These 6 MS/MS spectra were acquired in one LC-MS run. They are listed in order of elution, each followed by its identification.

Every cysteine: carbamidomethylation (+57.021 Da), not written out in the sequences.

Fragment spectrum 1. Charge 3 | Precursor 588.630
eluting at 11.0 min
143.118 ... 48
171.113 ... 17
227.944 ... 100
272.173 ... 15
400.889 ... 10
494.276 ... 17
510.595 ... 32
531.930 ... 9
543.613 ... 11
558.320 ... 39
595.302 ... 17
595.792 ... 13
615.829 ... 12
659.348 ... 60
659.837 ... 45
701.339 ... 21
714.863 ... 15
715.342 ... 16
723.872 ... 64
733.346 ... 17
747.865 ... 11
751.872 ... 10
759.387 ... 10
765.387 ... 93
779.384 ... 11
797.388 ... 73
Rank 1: AVM(ox)ESDQEQGRTLRK
Reliability: 90%
Annotation: 143.118 a2; 171.113 b2; 531.930 y13+++; 558.320 y9++; 615.829 y10++; 659.348 y11++; 714.863 y12-H2O++; 723.872 y12++; 765.387 y13-CH4SO++; 797.388 y13++

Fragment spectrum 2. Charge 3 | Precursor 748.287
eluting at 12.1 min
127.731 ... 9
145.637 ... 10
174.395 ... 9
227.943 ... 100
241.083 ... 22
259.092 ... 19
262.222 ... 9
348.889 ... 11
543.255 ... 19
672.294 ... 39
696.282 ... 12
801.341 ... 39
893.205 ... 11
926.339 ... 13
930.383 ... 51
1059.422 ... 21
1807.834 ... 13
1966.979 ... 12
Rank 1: RGAEEEEEEEEDDSGEEM(ox)K
Reliability: 90%
Annotation: 241.083 int(EE-H2O); 259.092 int(EE); 543.255 b5; 672.294 b6; 696.282 y6; 801.341 b7; 926.339 y8; 930.383 b8; 1059.422 b9

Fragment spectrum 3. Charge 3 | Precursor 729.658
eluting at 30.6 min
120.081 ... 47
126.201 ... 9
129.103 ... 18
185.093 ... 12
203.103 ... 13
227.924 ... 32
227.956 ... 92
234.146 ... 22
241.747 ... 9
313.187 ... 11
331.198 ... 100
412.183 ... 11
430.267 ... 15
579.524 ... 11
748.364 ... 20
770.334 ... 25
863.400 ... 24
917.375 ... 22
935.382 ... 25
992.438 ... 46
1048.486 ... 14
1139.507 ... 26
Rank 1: ETAQKDDM(ox)IFEDCGTVPSK
Reliability: 90%
Protein: Sodium/potassium-transporting ATPase subunit beta (GW7_09541, G5CB51)
Annotation: 120.081 immonium F; 129.103 y1-H2O; 185.093 int(PS); 203.103 a2; 234.146 y2; 313.187 y3-H2O; 331.198 y3; 412.183 b4-H2O; 430.267 y4; 748.364 y7; 770.334 b7-H2O; 863.400 y8; 917.375 b8-H2O; 935.382 b8; 992.438 y9; 1139.507 y10

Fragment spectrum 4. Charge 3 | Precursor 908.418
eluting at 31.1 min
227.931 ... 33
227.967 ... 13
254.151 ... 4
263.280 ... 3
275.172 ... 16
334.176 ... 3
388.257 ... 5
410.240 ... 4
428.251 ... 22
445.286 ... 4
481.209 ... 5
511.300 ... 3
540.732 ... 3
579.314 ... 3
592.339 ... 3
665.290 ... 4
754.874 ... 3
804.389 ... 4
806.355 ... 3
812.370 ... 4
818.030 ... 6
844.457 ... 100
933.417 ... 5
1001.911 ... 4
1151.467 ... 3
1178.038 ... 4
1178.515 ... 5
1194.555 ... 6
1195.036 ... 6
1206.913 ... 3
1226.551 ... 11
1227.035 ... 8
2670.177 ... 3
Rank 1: GTLPPAALESSDSTNTTM(ox)EDEDAKAR
Reliability: 90%
Protein: calcium/calmodulin-dependent protein kinase (Camk2b, A0AAX6NYN8)
Annotation: 254.151 b3-H2O; 445.286 y4; 540.732 y9++; 804.389 y7; 818.030 y23+++; 933.417 y8; 1001.911 y18++; 1178.038 y22++; 1226.551 y23++

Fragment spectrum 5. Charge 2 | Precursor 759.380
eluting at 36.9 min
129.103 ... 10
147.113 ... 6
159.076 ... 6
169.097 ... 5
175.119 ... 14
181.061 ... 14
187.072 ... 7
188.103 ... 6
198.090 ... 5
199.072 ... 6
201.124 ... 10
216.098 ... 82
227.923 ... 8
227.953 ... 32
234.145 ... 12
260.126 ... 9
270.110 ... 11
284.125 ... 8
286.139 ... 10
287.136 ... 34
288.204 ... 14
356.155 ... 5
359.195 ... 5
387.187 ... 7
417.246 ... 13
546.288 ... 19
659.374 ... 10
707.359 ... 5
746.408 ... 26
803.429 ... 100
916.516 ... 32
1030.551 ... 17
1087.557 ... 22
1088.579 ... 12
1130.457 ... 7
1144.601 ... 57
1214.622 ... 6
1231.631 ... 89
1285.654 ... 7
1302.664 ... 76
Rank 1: SQASGGNLGSIEELR
Reliability: 99%
Annotation: 159.076 int(AS); 175.119 y1; 188.103 a2; 198.090 b2-H2O; 199.072 b2-NH3; 201.124 int(SI); 216.098 b2; 270.110 b3-NH3; 287.136 b3; 288.204 y2; 356.155 b4-H2O; 387.187 int(GSIE); 417.246 y3; 546.288 y4; 659.374 y5; 707.359 y14-NH3++; 746.408 y6; 803.429 y7; 916.516 y8; 1030.551 y9; 1144.601 y11; 1231.631 y12; 1285.654 y13-NH3; 1302.664 y13

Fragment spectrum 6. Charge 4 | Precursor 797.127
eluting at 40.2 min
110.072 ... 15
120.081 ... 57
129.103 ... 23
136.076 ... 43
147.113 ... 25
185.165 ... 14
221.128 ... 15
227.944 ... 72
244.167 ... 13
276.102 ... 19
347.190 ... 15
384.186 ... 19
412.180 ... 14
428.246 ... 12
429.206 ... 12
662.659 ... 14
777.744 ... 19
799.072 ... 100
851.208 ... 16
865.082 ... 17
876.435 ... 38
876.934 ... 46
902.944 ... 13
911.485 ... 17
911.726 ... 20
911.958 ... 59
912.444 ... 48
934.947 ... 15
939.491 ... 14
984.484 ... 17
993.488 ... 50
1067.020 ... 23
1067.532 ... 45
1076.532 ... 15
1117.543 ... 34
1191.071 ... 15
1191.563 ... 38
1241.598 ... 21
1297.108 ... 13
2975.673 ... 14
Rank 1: AGSNVM(ox)QTFTFYASEDKLENRGNYVAEK
Reliability: 90%
Annotation: 120.081 immonium F; 129.103 y1-H2O; 136.076 immonium Y; 147.113 y1; 276.102 int(M(ox)Q); 347.190 y3; 412.180 b5-NH3; 428.246 y4-H2O; 429.206 b5; 662.659 y17+++; 876.435 y15++; 876.934 y15++ M+1; 902.944 y16-H2O++; 911.958 y16++; 984.484 y17-H2O++; 993.488 y17++; 1067.020 y18++; 1117.543 y19++; 1191.071 y20++; 1191.563 y20++ M+1; 1241.598 y21++; 1297.108 y22-NH3++

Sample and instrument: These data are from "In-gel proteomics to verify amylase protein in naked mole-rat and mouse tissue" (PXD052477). Species listed for the study: Mus musculus and Heterocephalus glaber. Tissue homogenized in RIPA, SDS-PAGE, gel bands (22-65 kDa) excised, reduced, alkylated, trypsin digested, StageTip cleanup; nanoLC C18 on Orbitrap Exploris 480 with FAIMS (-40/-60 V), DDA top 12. The sample: extract: in-gel tryptic digest. Digest: trypsin. Tandem mass spectra were obtained on Orbitrap Exploris 480 by means of HCD fragmentation.